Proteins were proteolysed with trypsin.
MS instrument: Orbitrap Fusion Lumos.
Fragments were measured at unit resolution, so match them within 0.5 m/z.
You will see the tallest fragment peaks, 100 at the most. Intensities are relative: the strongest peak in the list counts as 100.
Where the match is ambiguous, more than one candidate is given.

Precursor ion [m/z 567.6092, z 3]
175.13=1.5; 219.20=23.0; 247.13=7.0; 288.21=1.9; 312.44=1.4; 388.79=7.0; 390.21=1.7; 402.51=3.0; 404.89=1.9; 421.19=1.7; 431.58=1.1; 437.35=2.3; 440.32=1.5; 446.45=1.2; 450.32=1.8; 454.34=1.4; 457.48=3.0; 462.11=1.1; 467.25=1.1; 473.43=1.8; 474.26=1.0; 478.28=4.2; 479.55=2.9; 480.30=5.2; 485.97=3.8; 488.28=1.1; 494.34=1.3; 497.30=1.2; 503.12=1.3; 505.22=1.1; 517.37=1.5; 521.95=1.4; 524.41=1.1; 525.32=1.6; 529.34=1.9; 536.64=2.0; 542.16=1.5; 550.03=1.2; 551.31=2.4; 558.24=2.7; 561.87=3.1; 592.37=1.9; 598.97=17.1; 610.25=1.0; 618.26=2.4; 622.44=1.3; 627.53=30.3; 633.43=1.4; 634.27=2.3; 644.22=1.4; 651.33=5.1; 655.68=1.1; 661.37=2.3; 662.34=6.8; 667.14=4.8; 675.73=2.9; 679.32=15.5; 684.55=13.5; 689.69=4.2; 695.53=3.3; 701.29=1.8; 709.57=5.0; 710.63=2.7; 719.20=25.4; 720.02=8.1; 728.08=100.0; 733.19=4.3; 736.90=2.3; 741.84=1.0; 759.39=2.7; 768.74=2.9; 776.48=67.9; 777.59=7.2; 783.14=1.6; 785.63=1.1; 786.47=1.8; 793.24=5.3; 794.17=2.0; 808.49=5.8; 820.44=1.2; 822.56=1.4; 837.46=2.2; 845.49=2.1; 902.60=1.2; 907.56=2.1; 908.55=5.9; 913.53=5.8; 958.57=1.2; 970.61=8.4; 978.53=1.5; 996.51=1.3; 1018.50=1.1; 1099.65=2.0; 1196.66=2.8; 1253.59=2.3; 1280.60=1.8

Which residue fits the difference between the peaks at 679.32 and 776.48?
Observed difference: 97.16. Matching residue: proline (P). Residue mass: 97.05.

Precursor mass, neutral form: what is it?
The expression (m/z − 1.00728) × 3 evaluates to 1699.806 Da.

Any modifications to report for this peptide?
No, there is none to report.

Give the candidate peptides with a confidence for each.
#1 FVSNGPEGHPGANYVR (99%)

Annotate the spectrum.
ion	m/z
y3	437.35
y4	551.31
y6	679.32
y7	776.48
y7++	388.79
y8	913.53
y8++	457.48
y9	970.61
y10	1099.65
y11	1196.66
y11++	598.97
y12	1253.59
y12++	627.53
y13++	684.55
y14++	728.08
b2	247.13
y6-H2O	661.37
y6-NH3	662.34
y7-NH3	759.39
b9-H2O	907.56
a2 or y3++	219.20
y14-H2O++ or y14-NH3++	719.20
precursor-H2O+++	561.87

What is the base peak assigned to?
m/z 728.08 is assigned as y14++, that is, the last 14 residues (SNGPEGHPGANYVR), charge 2+.

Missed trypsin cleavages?
None were missed.

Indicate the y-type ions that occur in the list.
y3, y4, y6, y7, y8, y9, y10, y11, y12, y13 and y14.

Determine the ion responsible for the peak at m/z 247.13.
The ion b2 accounts for m/z 247.13: the first 2 residues (FV), charge 1+.